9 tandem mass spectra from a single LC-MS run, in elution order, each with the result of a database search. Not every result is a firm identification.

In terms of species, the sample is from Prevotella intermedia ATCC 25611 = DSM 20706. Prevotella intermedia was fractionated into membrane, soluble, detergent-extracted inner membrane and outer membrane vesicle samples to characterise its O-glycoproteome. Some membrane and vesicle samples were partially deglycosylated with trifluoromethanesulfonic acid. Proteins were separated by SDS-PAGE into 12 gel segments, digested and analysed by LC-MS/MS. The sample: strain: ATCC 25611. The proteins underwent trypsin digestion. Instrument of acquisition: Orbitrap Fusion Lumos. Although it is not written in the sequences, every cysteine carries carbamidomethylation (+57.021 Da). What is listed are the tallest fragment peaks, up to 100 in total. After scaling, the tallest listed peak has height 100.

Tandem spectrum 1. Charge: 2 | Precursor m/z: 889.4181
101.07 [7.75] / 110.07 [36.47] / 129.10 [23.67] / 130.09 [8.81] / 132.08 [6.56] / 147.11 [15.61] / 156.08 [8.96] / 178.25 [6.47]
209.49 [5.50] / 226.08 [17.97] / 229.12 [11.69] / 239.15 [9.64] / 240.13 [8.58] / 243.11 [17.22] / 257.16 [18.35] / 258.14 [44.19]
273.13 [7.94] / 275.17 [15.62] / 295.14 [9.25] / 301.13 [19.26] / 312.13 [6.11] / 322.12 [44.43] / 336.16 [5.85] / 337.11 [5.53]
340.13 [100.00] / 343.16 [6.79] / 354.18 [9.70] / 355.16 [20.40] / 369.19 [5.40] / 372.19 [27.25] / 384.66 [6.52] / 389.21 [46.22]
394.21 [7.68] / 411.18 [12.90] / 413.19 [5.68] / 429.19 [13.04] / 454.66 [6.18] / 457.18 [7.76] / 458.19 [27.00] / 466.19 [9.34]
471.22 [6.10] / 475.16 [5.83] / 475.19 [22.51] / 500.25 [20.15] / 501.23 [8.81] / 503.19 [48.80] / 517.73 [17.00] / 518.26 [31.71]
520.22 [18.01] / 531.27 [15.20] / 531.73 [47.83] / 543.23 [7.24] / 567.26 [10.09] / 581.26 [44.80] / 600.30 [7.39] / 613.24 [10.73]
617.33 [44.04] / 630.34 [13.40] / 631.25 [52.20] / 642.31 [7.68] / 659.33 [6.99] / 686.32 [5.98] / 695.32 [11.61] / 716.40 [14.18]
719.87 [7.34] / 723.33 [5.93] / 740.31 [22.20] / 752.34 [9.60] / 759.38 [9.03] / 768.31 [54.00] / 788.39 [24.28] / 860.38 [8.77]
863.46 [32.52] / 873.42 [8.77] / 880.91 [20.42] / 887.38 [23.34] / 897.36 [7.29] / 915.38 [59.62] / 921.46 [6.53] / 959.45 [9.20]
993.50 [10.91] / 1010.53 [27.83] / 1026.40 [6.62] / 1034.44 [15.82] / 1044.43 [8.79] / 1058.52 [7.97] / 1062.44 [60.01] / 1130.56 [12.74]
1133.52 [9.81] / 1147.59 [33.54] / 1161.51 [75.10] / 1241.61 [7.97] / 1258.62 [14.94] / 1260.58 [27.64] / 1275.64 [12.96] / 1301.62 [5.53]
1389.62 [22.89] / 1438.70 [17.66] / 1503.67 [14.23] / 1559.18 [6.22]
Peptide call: SDHYQHFFVVENQK (99%)
Formula: C81H112N22O24 | Precursor error: -0.2 ppm | Intensity explained: 82%
Peak assignments: 101.07 [Imm-Q]; 110.07 [Imm-H]; 129.10 [y1-18]; 130.09 [y1-17]; 147.11 [y1]; 229.12 [int. VE]; 243.11 [int. NQ]; 257.16 [y2-18]; 258.14 [y2-17]; 273.13 [int. HY-28]; 275.17 [y2]; 295.14 [int. FF]; 301.13 [int. HY]; 312.13 [a3]; 322.12 [b3-18]; 340.13 [b3]; 343.16 [int. VEN]; 372.19 [y3-17]; 389.21 [y3]; 394.21 [int. FFV]; 413.19 [int. QHF]; 429.19 [int. HYQ]; 458.19 [b7^2]; 471.22 [int. VENQ]; 475.19 [a4]; 500.25 [y4-18]; 501.23 [y4-17]; 503.19 [b4]; 518.26 [y4]; 531.27 [int. HFFV]; 531.73 [b8^2]; 581.26 [b9^2]; 600.30 [y5-17]; 613.24 [b5-18]; 617.33 [y5]; 631.25 [b5]; 695.32 [b11^2]; 716.40 [y6]; 719.87 [y11^2]; 740.31 [a6]; 752.34 [b12^2]; 768.31 [b6]; 788.39 [y12^2]; 863.46 [y7]; 880.91 [prec-17^2]; 887.38 [a7]; 897.36 [b7-18]; 915.38 [b7]; 993.50 [y8-17]; 1010.53 [y8]; 1034.44 [a8]; 1044.43 [b8-18]; 1062.44 [b8]; 1130.56 [y9-17]; 1133.52 [a9]; 1147.59 [y9]; 1161.51 [b9]; 1258.62 [y10-17]; 1260.58 [b10]; 1275.64 [y10]; 1389.62 [b11]; 1438.70 [y11]; 1503.67 [b12]

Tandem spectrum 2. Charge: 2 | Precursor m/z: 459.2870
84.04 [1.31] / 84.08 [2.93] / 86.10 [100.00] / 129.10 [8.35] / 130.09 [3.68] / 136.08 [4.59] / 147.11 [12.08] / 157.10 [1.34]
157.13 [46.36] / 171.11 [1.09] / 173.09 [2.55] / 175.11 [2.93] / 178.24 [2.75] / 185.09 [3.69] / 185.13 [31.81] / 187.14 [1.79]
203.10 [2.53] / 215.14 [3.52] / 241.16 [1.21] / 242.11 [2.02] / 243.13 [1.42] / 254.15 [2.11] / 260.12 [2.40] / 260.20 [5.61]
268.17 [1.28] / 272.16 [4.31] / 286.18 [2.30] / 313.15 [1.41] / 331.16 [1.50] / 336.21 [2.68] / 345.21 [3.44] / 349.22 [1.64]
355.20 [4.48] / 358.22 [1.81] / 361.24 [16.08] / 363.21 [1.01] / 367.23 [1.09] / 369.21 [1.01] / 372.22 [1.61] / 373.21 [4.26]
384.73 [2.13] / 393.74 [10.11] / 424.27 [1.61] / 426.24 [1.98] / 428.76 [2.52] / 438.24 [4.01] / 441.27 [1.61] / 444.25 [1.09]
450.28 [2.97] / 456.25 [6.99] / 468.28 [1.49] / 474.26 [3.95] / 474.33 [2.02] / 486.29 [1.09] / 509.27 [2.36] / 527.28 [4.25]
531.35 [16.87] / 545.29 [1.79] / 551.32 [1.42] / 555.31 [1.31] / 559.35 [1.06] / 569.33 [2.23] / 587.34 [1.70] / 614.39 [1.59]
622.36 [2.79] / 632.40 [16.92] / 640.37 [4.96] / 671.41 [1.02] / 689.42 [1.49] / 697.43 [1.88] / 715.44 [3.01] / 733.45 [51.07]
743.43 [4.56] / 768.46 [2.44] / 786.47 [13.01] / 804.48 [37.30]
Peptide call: LATTGITIK (50%); alternatively IATTGITIK (50%)
Leucine and isoleucine cannot be told apart here.
Peak assignments (best match): 84.08 [Imm-K-17]; 86.10 [Imm-L/I]; 129.10 [y1-18]; 130.09 [y1-17]; 147.11 [y1]; 157.13 [a2]; 171.11 [int. GI]; 173.09 [int. AT]; 175.11 [int. TT-28]; 185.09 [int. TT-18]; 185.13 [b2]; 187.14 [int. IT-28]; 203.10 [int. TT]; 215.14 [int. IT]; 242.11 [int. TTG-18]; 254.15 [int. TGI-18]; 260.12 [int. TTG]; 260.20 [y2]; 268.17 [b3-18]; 272.16 [int. TGI]; 286.18 [b3]; 331.16 [int. ATTG]; 358.22 [y7-18^2]; 361.24 [y3]; 369.21 [b4-18]; 373.21 [int. TTGI]; 393.74 [y8-18^2]; 426.24 [b5-18]; 444.25 [b5]; 450.28 [prec-18^2]; 474.33 [y4]; 531.35 [y5]; 614.39 [y6-18]; 632.40 [y6]; 640.37 [b7-18]; 715.44 [y7-18]; 733.45 [y7]; 786.47 [y8-18]; 804.48 [y8]

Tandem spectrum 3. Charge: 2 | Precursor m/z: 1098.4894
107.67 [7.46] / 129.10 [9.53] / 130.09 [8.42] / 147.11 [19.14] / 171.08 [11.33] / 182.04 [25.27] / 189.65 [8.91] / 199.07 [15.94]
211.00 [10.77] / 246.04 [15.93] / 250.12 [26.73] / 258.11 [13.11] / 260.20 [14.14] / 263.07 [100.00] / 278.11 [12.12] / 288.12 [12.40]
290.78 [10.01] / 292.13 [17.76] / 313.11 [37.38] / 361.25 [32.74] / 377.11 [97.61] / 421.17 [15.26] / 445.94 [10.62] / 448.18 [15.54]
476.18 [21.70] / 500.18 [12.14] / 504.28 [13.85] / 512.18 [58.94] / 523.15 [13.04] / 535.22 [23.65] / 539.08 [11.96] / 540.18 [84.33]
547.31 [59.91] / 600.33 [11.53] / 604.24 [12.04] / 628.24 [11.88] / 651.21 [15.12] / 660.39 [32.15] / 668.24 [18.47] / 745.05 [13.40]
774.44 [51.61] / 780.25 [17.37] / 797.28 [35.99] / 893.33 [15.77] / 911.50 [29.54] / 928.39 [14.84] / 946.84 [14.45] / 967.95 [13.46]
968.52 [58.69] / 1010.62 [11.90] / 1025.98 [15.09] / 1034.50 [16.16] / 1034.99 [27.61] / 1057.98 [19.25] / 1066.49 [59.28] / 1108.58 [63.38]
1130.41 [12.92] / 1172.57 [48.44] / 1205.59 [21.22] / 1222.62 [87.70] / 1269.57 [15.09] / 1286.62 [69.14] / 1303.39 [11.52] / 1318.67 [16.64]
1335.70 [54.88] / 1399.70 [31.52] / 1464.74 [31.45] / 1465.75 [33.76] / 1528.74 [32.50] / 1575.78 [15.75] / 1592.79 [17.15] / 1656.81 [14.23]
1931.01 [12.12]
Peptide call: DM(+15.99)NYQEINGM(+15.99)GHNLGETLK (99%)
Formula: C90H142N26O34S2 | Precursor error: +0.9 ppm | Intensity explained: 77%
Peak assignments: 129.10 [y1-18]; 130.09 [y1-17]; 147.11 [y1]; 199.07 [b2-64]; 250.12 [int. NY-28]; 258.11 [int. QE]; 260.20 [y2]; 263.07 [b2]; 278.11 [int. NY]; 288.12 [int. GET]; 292.13 [int. YQ]; 313.11 [b3-64]; 361.25 [y3]; 377.11 [b3]; 421.17 [int. YQE]; 476.18 [b4-64]; 512.18 [a4]; 523.15 [b4-17]; 535.22 [int. NYQE]; 540.18 [b4]; 547.31 [y5]; 604.24 [b5-64]; 651.21 [b5-17]; 660.39 [y6]; 668.24 [b5]; 774.44 [y7]; 780.25 [b6-17]; 797.28 [b6]; 893.33 [b7-17]; 911.50 [y8]; 968.52 [y9]; 1066.49 [prec-64^2]; 1108.58 [y11-64]; 1172.57 [y11]; 1222.62 [y12-64]; 1286.62 [y12]; 1335.70 [y13-64]; 1399.70 [y13]; 1464.74 [y14-64]; 1465.75 [y14-64 13C]; 1528.74 [y14]; 1656.81 [y15]

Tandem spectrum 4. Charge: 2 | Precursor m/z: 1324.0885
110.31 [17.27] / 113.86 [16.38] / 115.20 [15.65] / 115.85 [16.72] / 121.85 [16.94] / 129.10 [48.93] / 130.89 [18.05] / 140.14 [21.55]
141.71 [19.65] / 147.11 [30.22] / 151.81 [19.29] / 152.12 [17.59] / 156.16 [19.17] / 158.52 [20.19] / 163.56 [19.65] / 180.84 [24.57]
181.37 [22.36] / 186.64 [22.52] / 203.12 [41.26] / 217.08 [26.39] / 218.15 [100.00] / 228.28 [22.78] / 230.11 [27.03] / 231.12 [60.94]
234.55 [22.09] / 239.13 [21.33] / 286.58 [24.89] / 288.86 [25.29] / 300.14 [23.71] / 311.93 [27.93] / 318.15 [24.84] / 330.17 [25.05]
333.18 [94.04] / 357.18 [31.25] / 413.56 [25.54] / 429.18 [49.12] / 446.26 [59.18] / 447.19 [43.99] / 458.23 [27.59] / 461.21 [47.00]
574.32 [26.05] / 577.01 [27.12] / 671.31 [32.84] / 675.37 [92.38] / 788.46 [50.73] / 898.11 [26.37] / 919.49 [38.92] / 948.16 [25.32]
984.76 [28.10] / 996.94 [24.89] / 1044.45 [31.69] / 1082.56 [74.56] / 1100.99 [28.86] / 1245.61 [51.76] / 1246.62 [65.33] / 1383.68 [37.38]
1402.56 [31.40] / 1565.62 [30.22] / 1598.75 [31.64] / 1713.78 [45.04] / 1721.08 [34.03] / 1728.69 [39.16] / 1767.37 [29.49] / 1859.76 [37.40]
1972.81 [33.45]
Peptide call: VMSELQDMDESHYYMITQLDAK (99%)
Formula: C113H175N27O40S3 | Precursor error: -1.0 ppm | Intensity explained: 66%
Peak assignments: 129.10 [y1-18]; 147.11 [y1]; 203.12 [a2]; 217.08 [int. SE]; 218.15 [y2]; 230.11 [int. TQ]; 231.12 [b2]; 300.14 [b3-18]; 318.15 [b3]; 330.17 [int. SEL]; 333.18 [y3]; 357.18 [int. LQD]; 429.18 [b4-18]; 446.26 [y4]; 447.19 [b4]; 458.23 [int. SELQ]; 461.21 [int. MSEL]; 574.32 [y5]; 671.31 [b6-17]; 675.37 [y6]; 788.46 [y7]; 919.49 [y8]; 1044.45 [y17^2]; 1082.56 [y9]; 1100.99 [y18^2]; 1245.61 [y10]; 1246.62 [y10 13C]; 1402.56 [b12]; 1565.62 [b13]; 1598.75 [y13]; 1713.78 [y14]; 1728.69 [b14]; 1972.81 [b16]

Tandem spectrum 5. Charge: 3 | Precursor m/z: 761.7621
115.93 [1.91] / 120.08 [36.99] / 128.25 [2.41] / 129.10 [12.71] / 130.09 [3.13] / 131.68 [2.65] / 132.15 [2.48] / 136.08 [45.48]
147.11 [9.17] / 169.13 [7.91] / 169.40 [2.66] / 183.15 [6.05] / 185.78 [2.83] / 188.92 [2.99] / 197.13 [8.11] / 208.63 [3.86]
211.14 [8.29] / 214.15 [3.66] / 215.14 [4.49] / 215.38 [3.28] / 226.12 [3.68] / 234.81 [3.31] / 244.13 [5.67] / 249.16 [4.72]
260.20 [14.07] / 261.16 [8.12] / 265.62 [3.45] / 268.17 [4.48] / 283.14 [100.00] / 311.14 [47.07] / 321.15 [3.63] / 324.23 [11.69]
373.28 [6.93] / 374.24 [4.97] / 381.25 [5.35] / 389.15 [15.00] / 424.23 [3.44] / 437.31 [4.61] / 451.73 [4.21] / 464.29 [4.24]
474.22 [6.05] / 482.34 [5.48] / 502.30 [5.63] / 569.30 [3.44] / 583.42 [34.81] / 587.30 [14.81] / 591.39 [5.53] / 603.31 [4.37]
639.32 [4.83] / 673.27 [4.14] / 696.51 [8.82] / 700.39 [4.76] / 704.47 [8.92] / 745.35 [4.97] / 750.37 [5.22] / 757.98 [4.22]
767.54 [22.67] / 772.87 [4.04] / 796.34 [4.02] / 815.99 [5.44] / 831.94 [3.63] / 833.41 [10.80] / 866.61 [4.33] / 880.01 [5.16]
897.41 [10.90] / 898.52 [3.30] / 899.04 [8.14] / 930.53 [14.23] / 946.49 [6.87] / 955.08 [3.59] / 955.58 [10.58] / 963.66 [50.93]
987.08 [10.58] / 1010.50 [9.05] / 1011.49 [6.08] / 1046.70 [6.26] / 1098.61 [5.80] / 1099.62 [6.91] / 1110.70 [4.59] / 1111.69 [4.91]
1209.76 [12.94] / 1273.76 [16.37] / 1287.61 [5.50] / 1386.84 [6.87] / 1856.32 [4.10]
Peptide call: FYITEDKIYM(+15.99)PVALPLIIK (99%)
Formula: C111H175N21O28S | Precursor error: +0.4 ppm | Intensity explained: 72%
Peak assignments: 120.08 [Imm-F]; 129.10 [y1-18]; 130.09 [y1-17]; 136.08 [Imm-Y]; 147.11 [y1]; 169.13 [int. PV-28]; 183.15 [int. LP-28]; 197.13 [int. PV]; 211.14 [int. LP]; 215.14 [int. IT]; 244.13 [int. DK]; 260.20 [y2]; 268.17 [int. PVA]; 283.14 [a2]; 311.14 [b2]; 324.23 [int. LPL]; 373.28 [y3]; 381.25 [int. PVAL]; 424.23 [b3]; 437.31 [int. LPLI]; 474.22 [int. TEDK]; 482.34 [y9^2]; 583.42 [y5]; 587.30 [b9^2]; 591.39 [int. PVALPL]; 696.51 [y6]; 750.37 [b12-17^2]; 757.98 [y13^2]; 767.54 [y7]; 866.61 [y8]; 880.01 [y15^2]; 930.53 [y16^2]; 955.08 [y17-64^2]; 963.66 [y9]; 987.08 [y17^2]; 1046.70 [y10-64]; 1110.70 [y10]; 1111.69 [y10 13C]; 1209.76 [y11-64]; 1273.76 [y11]; 1386.84 [y12]

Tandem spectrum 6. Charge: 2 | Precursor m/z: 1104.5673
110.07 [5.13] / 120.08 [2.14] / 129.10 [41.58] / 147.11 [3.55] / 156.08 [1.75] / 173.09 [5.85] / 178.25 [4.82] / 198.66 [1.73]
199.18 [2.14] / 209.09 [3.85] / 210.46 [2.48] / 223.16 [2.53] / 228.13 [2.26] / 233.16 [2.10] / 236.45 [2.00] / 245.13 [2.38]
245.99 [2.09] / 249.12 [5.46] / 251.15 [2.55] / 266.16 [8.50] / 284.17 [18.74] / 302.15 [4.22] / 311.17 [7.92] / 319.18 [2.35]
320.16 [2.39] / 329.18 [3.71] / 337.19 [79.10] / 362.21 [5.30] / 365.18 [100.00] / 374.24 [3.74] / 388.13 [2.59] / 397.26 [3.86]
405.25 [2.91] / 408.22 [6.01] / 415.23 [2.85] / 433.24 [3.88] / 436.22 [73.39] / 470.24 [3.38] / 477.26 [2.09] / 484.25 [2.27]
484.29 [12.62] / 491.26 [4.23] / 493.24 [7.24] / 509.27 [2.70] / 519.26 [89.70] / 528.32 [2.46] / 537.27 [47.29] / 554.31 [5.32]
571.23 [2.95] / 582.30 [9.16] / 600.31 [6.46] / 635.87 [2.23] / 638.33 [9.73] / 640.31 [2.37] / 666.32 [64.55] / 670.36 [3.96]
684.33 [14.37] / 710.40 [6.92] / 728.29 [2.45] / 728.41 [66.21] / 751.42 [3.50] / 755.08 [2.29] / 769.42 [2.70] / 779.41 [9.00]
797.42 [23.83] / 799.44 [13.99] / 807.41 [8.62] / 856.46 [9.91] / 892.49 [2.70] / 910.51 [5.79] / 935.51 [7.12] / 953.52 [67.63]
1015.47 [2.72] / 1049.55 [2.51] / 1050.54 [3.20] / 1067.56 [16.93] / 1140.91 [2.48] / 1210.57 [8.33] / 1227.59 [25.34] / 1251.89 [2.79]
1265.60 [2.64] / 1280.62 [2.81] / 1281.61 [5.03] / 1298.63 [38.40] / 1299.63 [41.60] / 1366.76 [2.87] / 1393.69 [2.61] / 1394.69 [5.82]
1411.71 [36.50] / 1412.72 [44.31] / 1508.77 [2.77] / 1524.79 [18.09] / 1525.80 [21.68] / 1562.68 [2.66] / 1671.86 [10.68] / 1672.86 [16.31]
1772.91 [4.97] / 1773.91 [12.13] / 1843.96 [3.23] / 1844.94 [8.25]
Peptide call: (-17.03)-QPGVATFILACNPGAPFSLHK (99%)
Formula: C102H154N26O27S | Precursor error: +0.1 ppm | Intensity explained: 89%
Peak assignments: 110.07 [Imm-H]; 120.08 [Imm-F]; 129.10 [y1-18]; 147.11 [y1]; 173.09 [int. AT]; 209.09 [b2]; 223.16 [int. LH-28]; 228.13 [int. GVA]; 245.13 [int. PF]; 249.12 [int. TF]; 251.15 [int. LH]; 266.16 [y2-18]; 284.17 [y2]; 302.15 [int. ATF-18]; 320.16 [int. ATF]; 329.18 [int. GVAT]; 337.19 [a4]; 362.21 [int. TFI]; 365.18 [b4]; 374.24 [int. FIL]; 397.26 [y3]; 408.22 [a5]; 433.24 [int. ATFI]; 436.22 [b5]; 470.24 [int. PGAPF]; 484.29 [y4]; 509.27 [a6]; 519.26 [b6-18]; 537.27 [b6]; 582.30 [int. PFSLH]; 666.32 [b7-18]; 684.33 [b7]; 710.40 [y6-18]; 728.41 [y6]; 769.42 [a8]; 779.41 [b8-18]; 797.42 [b8]; 799.44 [y7]; 856.46 [y8]; 892.49 [b9-18]; 910.51 [b9]; 935.51 [y9-18]; 953.52 [y9]; 1049.55 [y10-18]; 1050.54 [y10-17]; 1067.56 [y10]; 1210.57 [y11-17]; 1227.59 [y11]; 1280.62 [y12-18]; 1281.61 [y12-17]; 1298.63 [y12]; 1299.63 [y12 13C]; 1393.69 [y13-18]; 1394.69 [y13-17]; 1411.71 [y13]; 1412.72 [y13 13C]; 1524.79 [y14]; 1525.80 [y14 13C]; 1671.86 [y15]; 1672.86 [y15 13C]; 1772.91 [y16]; 1843.96 [y17]

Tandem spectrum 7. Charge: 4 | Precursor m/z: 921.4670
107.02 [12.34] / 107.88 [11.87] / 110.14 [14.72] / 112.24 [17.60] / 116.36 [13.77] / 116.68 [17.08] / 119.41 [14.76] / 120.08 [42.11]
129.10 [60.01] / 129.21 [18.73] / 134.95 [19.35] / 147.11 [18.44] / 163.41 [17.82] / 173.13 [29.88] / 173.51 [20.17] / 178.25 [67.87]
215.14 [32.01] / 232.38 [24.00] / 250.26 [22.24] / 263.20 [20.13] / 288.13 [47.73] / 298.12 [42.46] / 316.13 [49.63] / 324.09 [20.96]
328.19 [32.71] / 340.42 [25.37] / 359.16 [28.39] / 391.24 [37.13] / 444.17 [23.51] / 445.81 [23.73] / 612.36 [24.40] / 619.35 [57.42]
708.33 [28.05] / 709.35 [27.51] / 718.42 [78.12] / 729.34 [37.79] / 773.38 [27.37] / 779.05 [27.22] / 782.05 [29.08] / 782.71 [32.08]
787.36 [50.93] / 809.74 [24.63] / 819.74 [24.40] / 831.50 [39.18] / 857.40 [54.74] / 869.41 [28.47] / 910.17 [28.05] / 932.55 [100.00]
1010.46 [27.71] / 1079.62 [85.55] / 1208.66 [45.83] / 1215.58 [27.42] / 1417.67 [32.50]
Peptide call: EWIKDDPDFIEHHKNDLAASLEFTIVDILMK (90%)
Formula: C168H256N40O51S | Precursor error: +0.0 ppm | Intensity explained: 51%
Peak assignments: 120.08 [Imm-F]; 129.10 [y1-18]; 147.11 [y1]; 215.14 [int. TI]; 288.13 [a2]; 298.12 [b2-18]; 316.13 [b2]; 328.19 [int. IVD]; 359.16 [int. KDD]; 391.24 [y3]; 619.35 [y5]; 718.42 [y6]; 787.36 [b6]; 831.50 [y7]; 932.55 [y8]; 1010.46 [b16^2]; 1079.62 [y9]; 1208.66 [y10]; 1417.67 [b24-18^2]

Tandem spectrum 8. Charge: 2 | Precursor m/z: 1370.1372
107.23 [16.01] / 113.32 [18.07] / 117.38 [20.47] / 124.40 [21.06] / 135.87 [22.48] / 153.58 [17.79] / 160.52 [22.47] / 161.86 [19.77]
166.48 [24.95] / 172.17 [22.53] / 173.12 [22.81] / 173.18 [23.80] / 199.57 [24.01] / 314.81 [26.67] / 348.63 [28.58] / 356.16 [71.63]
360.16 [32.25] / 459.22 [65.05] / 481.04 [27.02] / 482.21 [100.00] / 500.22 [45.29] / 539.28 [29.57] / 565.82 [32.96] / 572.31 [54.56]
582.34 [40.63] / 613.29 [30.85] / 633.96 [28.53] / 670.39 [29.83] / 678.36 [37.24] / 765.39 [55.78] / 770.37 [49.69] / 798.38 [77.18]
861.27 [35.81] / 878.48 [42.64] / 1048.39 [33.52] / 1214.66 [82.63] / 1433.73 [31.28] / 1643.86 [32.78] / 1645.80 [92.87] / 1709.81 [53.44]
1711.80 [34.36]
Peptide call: (-17.03)-QMLSGIQGMTPDVQNM(+15.99)MLSSIATMR (35%); alternatively (-17.03)-QMLSGIQGMTPDVQNM(+15.99)MLSSLATMR (35%); alternatively (-17.03)-QMLSGIQGMTPDVQNMM(+15.99)LSSIATMR (20%)
Peak assignments (best match): 356.16 [b3]; 482.21 [b5-18]; 500.22 [b5]; 678.36 [y6]; 765.39 [y7]; 798.38 [b8]; 1433.73 [y13-64]; 1645.80 [y15-64]; 1709.81 [y15]

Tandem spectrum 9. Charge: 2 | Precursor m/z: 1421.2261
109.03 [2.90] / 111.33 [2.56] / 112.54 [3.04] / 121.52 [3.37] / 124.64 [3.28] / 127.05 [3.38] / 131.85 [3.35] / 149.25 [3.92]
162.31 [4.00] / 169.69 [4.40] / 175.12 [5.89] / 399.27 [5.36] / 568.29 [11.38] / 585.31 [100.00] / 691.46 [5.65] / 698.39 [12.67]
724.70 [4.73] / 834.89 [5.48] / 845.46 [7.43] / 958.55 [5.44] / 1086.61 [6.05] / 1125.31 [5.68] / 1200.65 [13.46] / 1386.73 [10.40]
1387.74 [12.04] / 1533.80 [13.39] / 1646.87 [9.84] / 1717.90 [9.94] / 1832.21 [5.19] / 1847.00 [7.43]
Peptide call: SNGINFYSLQALFWNQLFIPGQQR (90%)
Formula: C133H193N35O35 | Precursor error: -0.8 ppm | Intensity explained: 71%
Peak assignments: 175.12 [y1]; 568.29 [y5-17]; 585.31 [y5]; 698.39 [y6]; 845.46 [y7]; 958.55 [y8]; 1086.61 [y9]; 1200.65 [y10]; 1386.73 [y11]; 1387.74 [y11 13C]; 1533.80 [y12]; 1646.87 [y13]